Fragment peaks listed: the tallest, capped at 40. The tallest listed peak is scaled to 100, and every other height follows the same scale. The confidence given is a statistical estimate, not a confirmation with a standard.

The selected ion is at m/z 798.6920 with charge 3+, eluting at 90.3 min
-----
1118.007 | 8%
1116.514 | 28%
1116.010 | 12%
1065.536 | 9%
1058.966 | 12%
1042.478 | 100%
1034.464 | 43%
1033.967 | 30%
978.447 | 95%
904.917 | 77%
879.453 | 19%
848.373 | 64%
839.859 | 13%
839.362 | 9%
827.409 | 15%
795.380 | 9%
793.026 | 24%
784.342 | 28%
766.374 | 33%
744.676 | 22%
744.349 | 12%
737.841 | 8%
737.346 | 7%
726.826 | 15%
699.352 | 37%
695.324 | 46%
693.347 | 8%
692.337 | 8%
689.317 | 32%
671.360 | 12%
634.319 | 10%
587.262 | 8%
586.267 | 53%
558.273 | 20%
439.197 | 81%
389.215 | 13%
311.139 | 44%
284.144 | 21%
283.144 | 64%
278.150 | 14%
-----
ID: YFQFIQDC(+57.02)DDLKEWLDMK
Est. probability: 0.70
Other candidates: YFQFIQDC(+57.02)EDLKEWVDMK, 0.15
Measured neutral mass: 2393.054 Da
Fragment annotation for the first candidate:
278.150 y2
283.144 a2
311.139 b2
439.197 b3
558.273 a4
586.267 b4
692.337 y5
695.324 y16^3+
699.352 b5
726.826 y11^2+
784.342 y12^2+
793.026 parent-NH3^3+
827.409 b6
839.362 y13-H2O^2+
839.859 y13-NH3^2+
848.373 y13^2+
904.917 y14^2+
978.447 y15^2+
1033.967 y16-NH3^2+
1034.464 y16-NH3^2+ isotope
1042.478 y16^2+
1058.966 b16^2+
1116.010 y17^2+
1116.514 y17^2+ isotope

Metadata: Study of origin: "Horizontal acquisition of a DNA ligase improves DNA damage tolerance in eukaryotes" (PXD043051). The sample was sourced from Adineta vaga. Recorded for this sample: material: whole animal soluble protein extract. The peptides result from digestion with trypsin. Which instrument? timsTOF Pro.